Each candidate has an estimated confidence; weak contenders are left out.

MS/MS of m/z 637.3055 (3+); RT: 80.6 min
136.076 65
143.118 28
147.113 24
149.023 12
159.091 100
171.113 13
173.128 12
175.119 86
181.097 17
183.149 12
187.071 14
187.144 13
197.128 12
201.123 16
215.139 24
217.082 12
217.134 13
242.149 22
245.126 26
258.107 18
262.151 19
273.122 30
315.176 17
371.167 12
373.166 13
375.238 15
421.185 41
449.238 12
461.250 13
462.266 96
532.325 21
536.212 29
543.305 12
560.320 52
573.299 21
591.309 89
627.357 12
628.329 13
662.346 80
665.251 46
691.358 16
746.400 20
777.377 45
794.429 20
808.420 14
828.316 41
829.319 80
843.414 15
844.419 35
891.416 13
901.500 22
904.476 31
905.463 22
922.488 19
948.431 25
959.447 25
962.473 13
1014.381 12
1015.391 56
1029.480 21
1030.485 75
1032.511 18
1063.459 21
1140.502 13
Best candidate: KGQFVWTDGNDAESISR, probability 0.99
Chemical formula: C82H124N24O29
Error: -1.0 ppm
Backbone bonds with an ion: 13 of 16
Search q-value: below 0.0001
Organism: Schistosoma mansoni
Measured neutral mass: 1908.895 Da
Residues whose order the peaks leave open: K1-F4
Fragment annotation: 159.09 W immonium, 462.27 y4, 591.31 y5, 175.12 y1, 662.35 y6, 560.32 b5, 777.38 y7, 245.13 y2-NH3, 948.43 y9, 573.30 y5-H2O, 1063.46 y10, 532.33 a5, 746.40 b6, 262.15 y2, 375.24 y3, 461.25 b4, 962.47 b8, 891.42 y8
Likely co-fragmented peptide: AGEWYEDMDR, charge 2, m/z 636.25; its peaks: 258.11 b3, 421.19 y3, 536.21 y4, 665.25 y5, 828.32 y6

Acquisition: Species sampled: Schistosoma mansoni. The sample: material: male head; time: adult, 45 days after mouse infection; sex: male. The peptides result from digestion with trypsin.